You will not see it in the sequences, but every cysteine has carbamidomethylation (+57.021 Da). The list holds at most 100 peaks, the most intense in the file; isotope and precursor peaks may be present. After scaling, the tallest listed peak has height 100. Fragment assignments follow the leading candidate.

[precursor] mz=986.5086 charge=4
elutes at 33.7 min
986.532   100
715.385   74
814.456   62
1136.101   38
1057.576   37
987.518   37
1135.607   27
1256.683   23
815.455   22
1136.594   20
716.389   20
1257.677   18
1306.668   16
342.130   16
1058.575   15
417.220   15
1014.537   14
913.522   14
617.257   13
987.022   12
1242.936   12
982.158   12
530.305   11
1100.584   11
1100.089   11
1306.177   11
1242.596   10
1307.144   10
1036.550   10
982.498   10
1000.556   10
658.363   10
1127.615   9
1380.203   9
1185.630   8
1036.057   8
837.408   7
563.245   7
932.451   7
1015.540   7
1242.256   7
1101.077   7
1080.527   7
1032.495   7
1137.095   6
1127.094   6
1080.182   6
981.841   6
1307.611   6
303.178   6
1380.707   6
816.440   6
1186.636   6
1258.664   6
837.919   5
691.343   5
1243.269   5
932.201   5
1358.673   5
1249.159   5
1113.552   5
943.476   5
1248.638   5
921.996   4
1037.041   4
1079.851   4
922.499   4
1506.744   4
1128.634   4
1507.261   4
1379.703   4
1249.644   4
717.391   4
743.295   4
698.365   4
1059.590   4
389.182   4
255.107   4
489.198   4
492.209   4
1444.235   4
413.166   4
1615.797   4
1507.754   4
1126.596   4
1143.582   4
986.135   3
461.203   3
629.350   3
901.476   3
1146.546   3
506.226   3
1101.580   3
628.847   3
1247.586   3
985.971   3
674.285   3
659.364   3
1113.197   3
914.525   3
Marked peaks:
| m/z | ion |
|---|---|
| 303.178 | y2 |
| 417.220 | y3 |
| 530.305 | y4 |
| 658.363 | y5 |
| 715.385 | y6 |
| 814.456 | y7 |
| 913.522 | y8 |
| 1000.556 | y9 |
| 1057.576 | y10 |
| 1185.630 | y11 |
| 837.408 | y15^2 |
| 1127.615 | y30^3 |
| 492.209 | b5 |
| 563.245 | b6 |
| 691.343 | b7 |
| 901.476 | b9 |
| 1256.683 | b12 |
| 628.847 | b12^2 |
| 1615.797 | b15 |
| 921.996 | b17^2 |
| 1036.057 | b19^2 |
| 1100.089 | b20^2 |
| 1135.607 | b21^2 |
| 1248.638 | b23^2 |
| 1306.177 | b24^2 |
| 1379.703 | b25^2 |
| 981.841 | b27^3 |
| 698.365 | y6-NH3 |
| 1126.596 | b21-H2O^2 |
| 1127.094 | b21-NH3^2 |
| 1506.744 | b28-H2O^2 |
| 342.130 | int. PED |
| 413.166 | int. APED |
| 489.198 | int. PEDF |
| 617.257 | int. PEDFQ |
| 629.350 | b12^2+i |
| 659.364 | y5+i |
| 716.389 | y6+i |
| 717.391 | y6+2i |
| 815.455 | y7+i |
| 914.525 | y8+i |
| 922.499 | b17^2+i |
| 1036.550 | b19^2+i |
| 1058.575 | y10+i |
| 1100.584 | b20^2+i |
| 1101.077 | b20^2+2i |
| 1101.580 | b20^2+3i |
| 1136.101 | b21^2+i |
| 1136.594 | b21^2+2i |
| 1137.095 | b21^2+3i |
| 1186.636 | y11+i |
| 1257.677 | b12+i |
| 1306.668 | b24^2+i |
| 1380.203 | b25^2+i |
| 1380.707 | b25^2+2i |
Peptide call: EGYAAAKPIILEPMMKVEVQAPEDFQGSVVGQLNQR, high
Modifications: none | Formula: C174H280N46O54S2 | Calculated monoisotopic mass: 3942.0019 Da | Error: +0.8 ppm | Backbone bonds with an ion: 22 of 35 | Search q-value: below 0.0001 | Species: Myxococcus xanthus | Residues the ladder does not order: E1-A5, P8-I9, I10-E12, P13-M15, K16-V17, E18-V19, P22-E23, Q35-R36

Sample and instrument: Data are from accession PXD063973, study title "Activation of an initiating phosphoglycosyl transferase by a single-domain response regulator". The biological material was derived from Myxococcus xanthus DK 1622. Digested with trypsin. Spectra from Orbitrap Exploris 480, fragmentation method HCD.